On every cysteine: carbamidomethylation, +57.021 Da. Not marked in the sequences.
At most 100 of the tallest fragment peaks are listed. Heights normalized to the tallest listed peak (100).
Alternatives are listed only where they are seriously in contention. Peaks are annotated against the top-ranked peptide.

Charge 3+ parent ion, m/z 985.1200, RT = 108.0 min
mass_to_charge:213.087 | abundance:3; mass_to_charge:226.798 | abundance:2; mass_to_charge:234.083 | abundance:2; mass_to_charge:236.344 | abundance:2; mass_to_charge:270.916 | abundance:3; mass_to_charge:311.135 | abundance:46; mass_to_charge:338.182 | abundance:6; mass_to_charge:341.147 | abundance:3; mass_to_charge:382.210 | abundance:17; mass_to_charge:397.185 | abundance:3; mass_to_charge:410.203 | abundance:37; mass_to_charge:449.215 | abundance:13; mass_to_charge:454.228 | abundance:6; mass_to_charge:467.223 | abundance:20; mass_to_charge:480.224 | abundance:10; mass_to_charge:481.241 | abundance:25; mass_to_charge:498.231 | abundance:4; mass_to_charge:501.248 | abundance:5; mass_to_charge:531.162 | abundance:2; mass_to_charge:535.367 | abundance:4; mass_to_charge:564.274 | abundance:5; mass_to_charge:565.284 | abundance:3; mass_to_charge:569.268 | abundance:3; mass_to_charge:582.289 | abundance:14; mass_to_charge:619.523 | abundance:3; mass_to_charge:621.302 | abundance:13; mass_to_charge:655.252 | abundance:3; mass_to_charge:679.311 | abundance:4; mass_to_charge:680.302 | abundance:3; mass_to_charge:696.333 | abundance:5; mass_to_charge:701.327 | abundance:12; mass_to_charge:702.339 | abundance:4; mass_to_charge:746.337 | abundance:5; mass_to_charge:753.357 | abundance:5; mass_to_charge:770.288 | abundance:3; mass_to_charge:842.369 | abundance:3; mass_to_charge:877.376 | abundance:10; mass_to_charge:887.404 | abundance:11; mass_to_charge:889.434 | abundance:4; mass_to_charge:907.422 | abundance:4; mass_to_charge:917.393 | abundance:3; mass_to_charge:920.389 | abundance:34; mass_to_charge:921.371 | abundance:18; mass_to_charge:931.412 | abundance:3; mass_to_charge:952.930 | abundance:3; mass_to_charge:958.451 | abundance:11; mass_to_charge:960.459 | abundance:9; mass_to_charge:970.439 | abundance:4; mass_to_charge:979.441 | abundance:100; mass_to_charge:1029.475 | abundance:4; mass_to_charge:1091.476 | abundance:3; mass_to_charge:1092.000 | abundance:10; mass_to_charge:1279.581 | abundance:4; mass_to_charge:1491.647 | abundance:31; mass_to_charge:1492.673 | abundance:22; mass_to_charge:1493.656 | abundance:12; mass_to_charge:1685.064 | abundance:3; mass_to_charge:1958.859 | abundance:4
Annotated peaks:
338.182: y2
501.248: y3
701.327: y5
887.404: y6
958.451: y7
1029.475: y8
1279.581: y10
1491.647: y12
746.337: y12 2+
979.441: y17 2+
1092.000: y20 2+
970.439: y17-H2O 2+
311.135: b3-H2O
410.203: b4-H2O
481.241: b5-H2O
582.289: b6-H2O
696.333: b8-H2O
753.357: b9-H2O
907.422: b11-H2O
213.087: PD internal
341.147: QPD internal
467.223: PPGSQ internal
Top hit: Q[Deamidated]AQVATGGGPGAPPGSQPDYSAAWAEYYR (confidence 0.70); alternatively QAQVATGGGPGAPPGSQPDYSAAWAEYYR isolated at M+1 (confidence 0.20)
The extra dalton could be deamidation or an isotope peak.
Protein match: Far upstream element-binding protein 2 (KHSRP, Q92945) | Measured neutral mass: 2952.338 Da

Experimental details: Species sampled: Homo sapiens. This study profiles the proteome of human erythropoiesis using erythroid cells cultured from umbilical cord blood, following protein expression across successive stages of erythroid differentiation with label-free quantification. This dataset is one of four experiments. Each culture day was fractionated into four SCX fractions and injected on a Q Exactive, some fractions more than once. Sample details: material: erythroid cells differentiated from umbilical cord blood; fraction: SCX fraction 2; method: label-free, Q Exactive. Enzyme used for proteolysis: trypsin. The method of fragmentation was HCD.